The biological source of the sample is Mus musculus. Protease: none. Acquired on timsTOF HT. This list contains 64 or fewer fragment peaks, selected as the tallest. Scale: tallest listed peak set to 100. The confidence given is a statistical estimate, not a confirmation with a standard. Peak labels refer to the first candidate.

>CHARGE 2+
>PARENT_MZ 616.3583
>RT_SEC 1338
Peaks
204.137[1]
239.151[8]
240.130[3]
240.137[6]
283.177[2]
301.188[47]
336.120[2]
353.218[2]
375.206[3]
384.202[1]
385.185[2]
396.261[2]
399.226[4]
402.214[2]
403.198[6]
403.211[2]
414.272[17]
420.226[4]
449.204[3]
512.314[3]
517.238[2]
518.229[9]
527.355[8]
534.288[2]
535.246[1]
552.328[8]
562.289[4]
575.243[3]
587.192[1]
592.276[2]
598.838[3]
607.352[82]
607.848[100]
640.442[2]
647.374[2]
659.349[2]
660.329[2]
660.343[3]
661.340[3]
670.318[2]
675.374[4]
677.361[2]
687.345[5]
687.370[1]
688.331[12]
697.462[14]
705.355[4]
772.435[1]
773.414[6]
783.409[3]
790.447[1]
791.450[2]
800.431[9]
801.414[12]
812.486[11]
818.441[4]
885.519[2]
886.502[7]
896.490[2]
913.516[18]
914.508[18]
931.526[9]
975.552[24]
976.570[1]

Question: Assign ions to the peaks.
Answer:
y2 204.14
y3 301.19
y4 414.27
y5 527.36
y6 640.44
y7 697.46
y8 812.49
y9 975.55
y10++ 552.33
b3 420.23
b4 535.25
b5 592.28
b6 705.36
b7 818.44
b8 931.53
y3-H2O 283.18
y4-H2O 396.26
b2-H2O 239.15
b2-NH3 240.14
b3-H2O 402.21
b3-NH3 403.20
b4-H2O 517.24
b4-NH3 518.23
b5-NH3 575.24
b6-H2O 687.35
b6-NH3 688.33
b7-H2O 800.43
b7-NH3 801.41
b8-H2O 913.52
b8-NH3 914.51
a6 677.36
a7 790.45
prec-H2O++ 607.35
prec-NH3++ 607.85
internal-YDG 336.12
internal-DGII 399.23
internal-YDGI 449.20

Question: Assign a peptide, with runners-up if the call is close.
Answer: QKYDGIILPGK - confident, 99%